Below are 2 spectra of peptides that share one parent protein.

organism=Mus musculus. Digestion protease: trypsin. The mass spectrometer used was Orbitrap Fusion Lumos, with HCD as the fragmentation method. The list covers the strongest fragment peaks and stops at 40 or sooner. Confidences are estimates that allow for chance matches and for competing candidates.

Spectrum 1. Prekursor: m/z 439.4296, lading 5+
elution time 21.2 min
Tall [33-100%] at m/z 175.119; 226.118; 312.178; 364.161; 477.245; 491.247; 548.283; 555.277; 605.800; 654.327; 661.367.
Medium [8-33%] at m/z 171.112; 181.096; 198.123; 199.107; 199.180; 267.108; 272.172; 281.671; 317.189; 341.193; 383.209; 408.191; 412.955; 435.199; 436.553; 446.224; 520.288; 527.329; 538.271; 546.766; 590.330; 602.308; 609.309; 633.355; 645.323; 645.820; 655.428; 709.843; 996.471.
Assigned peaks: y11^2+ = 654.327, y9^2+ = 555.277, internal PQ = 226.118, y10^2+ = 605.800, y2 = 312.178, y1 = 175.119, b6 = 661.367, b5 = 548.283, y8^2+ = 491.247, internal PEH = 364.161, internal PEHI = 477.245, y11-NH3^2+ = 645.820, y6^2+ = 383.209, b4 = 435.199, a5 = 520.288, internal PEHII = 590.330, y11-H2O^2+ = 645.323, y9-NH3^2+ = 546.766, y4 = 538.271, internal PQ-CO = 198.123, y12-NH3^2+ = 709.843, internal PT-CO = 171.112, y11^3+ = 436.553, internal PT = 199.107, internal EH = 267.108, y5 = 609.309, internal PT-H2O = 181.096
Suggested sequence: APEHIIPQPTQTDRAPEHR - 0.99

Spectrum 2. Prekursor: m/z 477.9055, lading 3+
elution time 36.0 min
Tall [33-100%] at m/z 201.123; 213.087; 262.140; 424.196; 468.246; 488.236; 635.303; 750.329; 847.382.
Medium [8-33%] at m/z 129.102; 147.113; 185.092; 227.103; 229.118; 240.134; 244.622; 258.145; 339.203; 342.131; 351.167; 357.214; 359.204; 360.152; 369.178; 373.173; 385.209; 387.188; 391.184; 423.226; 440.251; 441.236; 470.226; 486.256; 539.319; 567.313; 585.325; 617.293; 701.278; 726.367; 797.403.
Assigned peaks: y4 = 488.236, y5 = 635.303, internal PD = 213.087, y7 = 847.382, y2 = 262.140, b4-H2O = 468.246, internal EV-CO = 201.123, y7^2+ = 424.196, y6 = 750.329, b4 = 486.256, y1-H2O = 129.102, b2-H2O = 240.134, internal PED = 342.131, b2 = 258.145, b5-H2O = 567.313, b3-H2O = 369.178, b3 = 387.188, internal KEV = 357.214, y3-H2O = 373.173, b5 = 585.325, internal KEV-H2O = 339.203, y4^2+ = 244.622, internal EV = 229.118, y1 = 147.113, internal PE = 227.103, y4-H2O = 470.226, b3-H2O^2+ = 185.092, y5-H2O = 617.293, y3 = 391.184, b7 = 797.403, internal PDFPED = 701.278
Suggested sequence: EKEVVPDFPEDK - 0.99

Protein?
Microtubule-associated protein 1A (Map1a, Q9QYR6).